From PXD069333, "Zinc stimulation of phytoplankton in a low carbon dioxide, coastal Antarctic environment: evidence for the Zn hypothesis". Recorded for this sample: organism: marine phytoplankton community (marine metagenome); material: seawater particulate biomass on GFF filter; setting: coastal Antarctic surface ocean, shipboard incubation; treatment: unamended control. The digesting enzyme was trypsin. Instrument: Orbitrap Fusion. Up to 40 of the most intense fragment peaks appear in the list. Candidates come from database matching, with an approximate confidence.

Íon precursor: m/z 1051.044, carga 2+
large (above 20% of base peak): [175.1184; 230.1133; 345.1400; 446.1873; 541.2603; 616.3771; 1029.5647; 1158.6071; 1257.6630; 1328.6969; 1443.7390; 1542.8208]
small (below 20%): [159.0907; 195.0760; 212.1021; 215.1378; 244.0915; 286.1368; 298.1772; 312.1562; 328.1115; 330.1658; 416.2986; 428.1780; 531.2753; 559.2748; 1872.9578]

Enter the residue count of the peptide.
Its length is 19 residues.

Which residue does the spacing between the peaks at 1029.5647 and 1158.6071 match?
gap=129.0424; residue=glutamate (E); residue mass=129.0426

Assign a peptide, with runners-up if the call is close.
TQDTLVDAVENAEVAEIKR (very strong, 99%)

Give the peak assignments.
y1 (175.12), y3 (416.30), y5 (616.38), y9 (1029.56), y10 (1158.61), y11 (1257.66), y13 (1443.74), y14 (1542.82), b2 (230.11), b3 (345.14), b4 (446.19), b5 (559.27), b2-H2O (212.10), b3-NH3 (328.11), b4-H2O (428.18), b5-H2O (541.26), a5 (531.28), int TL (215.14), int QD (244.09), int VDA (286.14), int DTL-H2O (312.16), int DTL (330.17)